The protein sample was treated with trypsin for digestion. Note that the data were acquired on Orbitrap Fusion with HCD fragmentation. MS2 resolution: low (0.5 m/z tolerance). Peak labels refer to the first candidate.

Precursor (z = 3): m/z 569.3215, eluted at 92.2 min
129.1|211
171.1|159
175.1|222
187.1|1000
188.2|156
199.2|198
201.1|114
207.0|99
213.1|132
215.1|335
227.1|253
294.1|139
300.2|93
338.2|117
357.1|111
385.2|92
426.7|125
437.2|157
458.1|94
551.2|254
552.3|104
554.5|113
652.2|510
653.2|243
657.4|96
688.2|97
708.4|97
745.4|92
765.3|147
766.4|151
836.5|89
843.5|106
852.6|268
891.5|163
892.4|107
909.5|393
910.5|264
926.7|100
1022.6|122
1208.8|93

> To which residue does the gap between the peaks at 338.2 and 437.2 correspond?
Taking the difference yields 99.0, in agreement with valine (V), residue mass 99.1.

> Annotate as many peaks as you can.
175.1 y1, 338.2 y2, 437.2 y3, 551.2 y4, 652.2 y5, 765.3 y6, 426.7 y7++, 909.5 y8, 1022.6 y9, 215.1 b2, 385.2 b4, 766.4 b15++, 836.5 b9-H2O, 187.1 a2, 300.2 a3, 552.3 y4 M+1, 653.2 y5 M+1, 910.5 y8 M+1

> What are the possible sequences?
TILGIGELGSLTNVYR (very high)

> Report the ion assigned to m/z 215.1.
The annotation at m/z 215.1 is b2, which stands for the first 2 residues (TI), charge 1+.

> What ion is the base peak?
At m/z 187.1 the ion is a2, which denotes the first 2 residues (TI), charge 1+, minus CO.